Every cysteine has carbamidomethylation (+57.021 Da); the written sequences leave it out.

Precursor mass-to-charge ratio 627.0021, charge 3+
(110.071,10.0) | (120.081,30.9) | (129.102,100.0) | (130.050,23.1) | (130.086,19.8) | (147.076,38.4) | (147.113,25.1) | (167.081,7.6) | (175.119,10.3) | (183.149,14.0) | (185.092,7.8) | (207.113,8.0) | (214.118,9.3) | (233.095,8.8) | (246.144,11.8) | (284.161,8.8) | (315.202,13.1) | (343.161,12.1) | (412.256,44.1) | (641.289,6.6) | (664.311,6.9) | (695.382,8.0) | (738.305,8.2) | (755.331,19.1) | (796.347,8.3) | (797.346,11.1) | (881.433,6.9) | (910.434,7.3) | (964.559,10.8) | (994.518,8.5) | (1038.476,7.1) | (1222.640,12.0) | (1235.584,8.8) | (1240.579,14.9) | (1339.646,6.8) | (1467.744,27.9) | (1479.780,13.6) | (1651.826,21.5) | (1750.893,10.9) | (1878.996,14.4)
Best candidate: KVGDTGVEELRPGEPPAK 99%
Mods: none
Elemental formula: C81H135N23O28
Calculated monoisotopic mass: 1877.9847 Da
Backbone bonds with an ion: 8 of 17
Neutral mass: 1877.984 Da
Order not shown by the fragments: G3-D4, T5-V7, L10-E14, P16-A17
Ions assigned: {"y1": 147.113, "y3": 315.202, "y4": 412.256, "y9": 964.559, "y11": 1222.640, "y14": 1479.780, "y16": 1651.826, "y17": 1750.893, "b14": 1467.744, "y1-H2O": 129.102, "y1-NH3": 130.086, "precursor": 1878.996}

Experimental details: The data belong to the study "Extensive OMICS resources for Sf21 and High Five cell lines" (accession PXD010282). The study's record names Spodoptera frugiperda and Trichoplusia ni. Sample details: strain: Sf21; material: cells; extract: tryptic peptides, high pH reversed-phase prefractionated; method: MaxQuant Andromeda peak list, HCD FTMS. The protease here was trypsin. The software merged each recognised isotope cluster into one peak at charge 1.